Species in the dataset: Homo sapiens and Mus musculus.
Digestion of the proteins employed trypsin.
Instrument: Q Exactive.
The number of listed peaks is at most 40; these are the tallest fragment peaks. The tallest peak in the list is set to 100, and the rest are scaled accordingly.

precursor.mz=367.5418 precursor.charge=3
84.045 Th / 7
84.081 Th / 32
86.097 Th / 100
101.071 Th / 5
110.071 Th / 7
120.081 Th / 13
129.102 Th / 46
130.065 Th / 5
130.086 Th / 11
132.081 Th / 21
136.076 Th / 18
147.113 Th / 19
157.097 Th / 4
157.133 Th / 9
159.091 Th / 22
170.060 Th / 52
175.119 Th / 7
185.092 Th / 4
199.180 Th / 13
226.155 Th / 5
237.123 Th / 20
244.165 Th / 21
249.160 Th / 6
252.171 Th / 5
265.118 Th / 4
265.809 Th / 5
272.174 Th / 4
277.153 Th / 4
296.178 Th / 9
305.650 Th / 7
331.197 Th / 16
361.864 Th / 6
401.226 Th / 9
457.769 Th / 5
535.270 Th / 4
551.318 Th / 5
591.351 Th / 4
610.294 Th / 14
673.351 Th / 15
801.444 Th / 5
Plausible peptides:
1. WIKDNISPK 0.99
Formula: C51H81N13O14
Error: +0.9 ppm
Share of listed intensity explained: 57%
Bond coverage: 6 of 8
Residues the ladder does not order: D4-I6
Peak annotations: 84.081: imm. K-NH3 | 86.097: imm. L/I | 129.102: y(1)-H2O | 130.086: y(1)-NH3 | 147.113: y(1) | 157.097: y(3)-H2O 2+ | 159.091: imm. W | 185.092: int(SP) | 226.155: y(2)-H2O | 244.165: y(2) | 272.174: a(2) | 331.197: y(3) | 361.864: p-NH3 3+ | 401.226: y(7) 2+ | 457.769: y(8) 2+ | 673.351: y(6) | 801.444: y(7)